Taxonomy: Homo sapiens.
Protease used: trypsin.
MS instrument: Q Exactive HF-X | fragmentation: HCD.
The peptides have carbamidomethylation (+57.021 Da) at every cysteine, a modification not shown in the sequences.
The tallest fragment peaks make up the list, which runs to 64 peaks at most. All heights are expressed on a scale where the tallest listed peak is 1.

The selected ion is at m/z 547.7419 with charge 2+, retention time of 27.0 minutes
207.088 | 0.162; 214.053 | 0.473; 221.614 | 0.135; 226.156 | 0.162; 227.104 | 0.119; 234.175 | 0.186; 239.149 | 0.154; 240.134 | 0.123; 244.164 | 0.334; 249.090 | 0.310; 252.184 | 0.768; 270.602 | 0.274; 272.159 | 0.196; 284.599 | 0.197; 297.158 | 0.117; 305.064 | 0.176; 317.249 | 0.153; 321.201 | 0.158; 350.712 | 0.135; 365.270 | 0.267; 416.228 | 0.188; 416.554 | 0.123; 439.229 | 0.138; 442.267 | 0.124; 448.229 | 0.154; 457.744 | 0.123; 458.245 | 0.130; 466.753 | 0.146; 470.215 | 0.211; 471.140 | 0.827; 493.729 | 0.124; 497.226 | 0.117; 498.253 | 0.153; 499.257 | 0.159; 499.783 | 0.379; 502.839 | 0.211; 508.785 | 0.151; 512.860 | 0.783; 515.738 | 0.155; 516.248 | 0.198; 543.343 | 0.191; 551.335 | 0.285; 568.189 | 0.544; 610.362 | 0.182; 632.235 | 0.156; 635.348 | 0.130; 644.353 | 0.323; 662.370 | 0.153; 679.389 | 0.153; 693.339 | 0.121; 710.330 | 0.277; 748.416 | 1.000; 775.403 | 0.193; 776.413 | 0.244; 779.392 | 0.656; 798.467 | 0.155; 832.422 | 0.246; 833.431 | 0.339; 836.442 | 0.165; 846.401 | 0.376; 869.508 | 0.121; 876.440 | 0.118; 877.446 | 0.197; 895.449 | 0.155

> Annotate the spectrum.
y2-H2O 234.175, y4-NH3++ 239.149, b2 249.090, y2 252.184, y3 365.270, y8-H3PO4++ 448.229, y8++ 497.226, precursor-CH4SO++ 515.738, y5 551.335, b6-H3PO4 632.235, y6-NH3 662.370, y6 679.389, y7-H3PO4 748.416, y7 846.401, y8-H3PO4 895.449

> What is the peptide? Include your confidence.
- TM[Oxidation]S[Phospho]QGEITK[Label:2H(4)]: 99%